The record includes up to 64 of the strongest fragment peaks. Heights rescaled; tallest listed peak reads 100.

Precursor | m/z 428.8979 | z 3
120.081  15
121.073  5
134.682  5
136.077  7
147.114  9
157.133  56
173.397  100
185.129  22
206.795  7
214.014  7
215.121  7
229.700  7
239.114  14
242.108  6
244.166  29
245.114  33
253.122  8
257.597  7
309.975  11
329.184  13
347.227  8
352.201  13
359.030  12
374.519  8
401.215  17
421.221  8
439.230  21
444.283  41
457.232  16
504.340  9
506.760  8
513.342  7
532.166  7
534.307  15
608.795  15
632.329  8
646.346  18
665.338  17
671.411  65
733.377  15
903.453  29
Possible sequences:
- THLSISSDPSLK (confidence 0.99)
Mods: none
Calculated mass: 1283.6721 Da
Mass error: -0.2 ppm
Backbone bonds with an ion: 8 of 11
Protein: Formate--tetrahydrofolate ligase (fhs, A0A0D8FUQ0)
Precursor neutral mass: 1283.672 Da
Peak assignments: 147.114 = y1 | 239.114 = b2 | 347.227 = y3 | 352.201 = b3 | 421.221 = b4-H2O | 439.230 = b4 | 444.283 = y4 | 534.307 = b5-H2O | 646.346 = y6 | 733.377 = y7

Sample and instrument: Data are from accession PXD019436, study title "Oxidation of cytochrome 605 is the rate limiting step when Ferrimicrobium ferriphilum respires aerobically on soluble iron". Species of origin: Ferrimicrobium acidiphilum DSM 19497. Conditions of this sample: run type: fraction series; strain: DSM 19497; material: cells; fraction: basic reverse phase fraction 07. The peptides come from proteins digested with trypsin. Instrument used: Orbitrap Fusion. Fragmentation used: HCD.